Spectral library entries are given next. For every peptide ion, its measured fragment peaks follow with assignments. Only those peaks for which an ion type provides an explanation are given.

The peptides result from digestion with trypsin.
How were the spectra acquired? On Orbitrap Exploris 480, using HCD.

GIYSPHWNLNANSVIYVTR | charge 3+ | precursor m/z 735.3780
```text
> 110.071  6 <imm(H)>
> 136.075  70 <imm(Y)>
> 143.117  81 <a2>
> 158.092  7 <y1-NH3>
> 171.112  17 <b2>
> 175.119  13 <y1>
> 186.087  7 <internal NA>
> 202.082  6 <internal NS>
> 223.107  6 <internal YS-CO>
> 235.119  13 <internal PH>
> 251.102  7 <internal YS>
> 259.140  7 <y2-NH3>
> 276.166  10 <y2>
> 334.175  7 <b3>
> 375.234  14 <y3>
> 485.213  5 <internal YSPH>
> 538.297  64 <y4>
> 648.327  5 <internal PHWNL>
> 651.381  100 <y5>
> 750.449  37 <y6>
> 837.481  39 <y7>
> 892.466  6 <y15^2>
> 934.502  7 <y8-NH3>
> 951.523  33 <y8>
> 955.441  11 <b8>
> 1005.537  6 <y9-NH3>
> 1022.562  16 <y9>
> 1068.520  15 <b9>
> 1119.572  6 <y10-NH3>
> 1136.603  11 <y10>
> 1182.572  8 <b10>
> 1253.601  7 <b11>
> 1363.725  7 <y12>
> 1549.818  6 <y13>
```
Probability correct: 99%